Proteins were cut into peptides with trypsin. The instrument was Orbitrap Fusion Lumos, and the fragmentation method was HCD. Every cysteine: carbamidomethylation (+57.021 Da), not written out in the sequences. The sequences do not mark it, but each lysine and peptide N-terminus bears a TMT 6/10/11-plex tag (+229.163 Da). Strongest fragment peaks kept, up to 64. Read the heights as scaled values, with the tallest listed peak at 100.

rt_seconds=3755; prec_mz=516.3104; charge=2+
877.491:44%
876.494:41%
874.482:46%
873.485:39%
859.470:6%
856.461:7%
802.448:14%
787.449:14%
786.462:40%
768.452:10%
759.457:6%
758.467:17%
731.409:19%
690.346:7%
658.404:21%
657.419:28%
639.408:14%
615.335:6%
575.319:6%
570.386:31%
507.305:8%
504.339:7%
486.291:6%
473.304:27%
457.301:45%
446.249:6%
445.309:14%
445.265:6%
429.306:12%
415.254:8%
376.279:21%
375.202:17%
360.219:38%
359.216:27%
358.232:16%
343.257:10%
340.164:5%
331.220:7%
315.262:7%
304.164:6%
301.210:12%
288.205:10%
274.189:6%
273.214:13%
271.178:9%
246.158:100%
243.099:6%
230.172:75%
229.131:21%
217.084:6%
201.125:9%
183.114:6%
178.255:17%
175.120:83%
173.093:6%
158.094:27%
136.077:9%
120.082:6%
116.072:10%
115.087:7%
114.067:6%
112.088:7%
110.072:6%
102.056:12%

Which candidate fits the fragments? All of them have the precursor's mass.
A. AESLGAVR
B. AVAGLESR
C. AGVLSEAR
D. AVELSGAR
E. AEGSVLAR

Choice C (AGVLSEAR). Count of matched b and y ions: 4 for A, 3 for B, 11 for C, 5 for D and 5 for E.

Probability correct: 99%
Identified fragments:
mz,ion
175.120,y1
246.158,y2
375.202,y3
575.319,y5
731.409,y7
301.210,b1
358.232,b2
457.301,b3
570.386,b4
657.419,b5
786.462,b6
158.094,y1-NH3
229.131,y2-NH3
639.408,b5-H2O
768.452,b6-H2O
273.214,a1
429.306,a3
758.467,a6
507.305,precursor-H2O(2+)
183.114,int(LS-H2O)
201.125,int(LS)
217.084,int(SE)
102.056,immonium E
112.088,immonium R-NH3
230.172,cleaved tag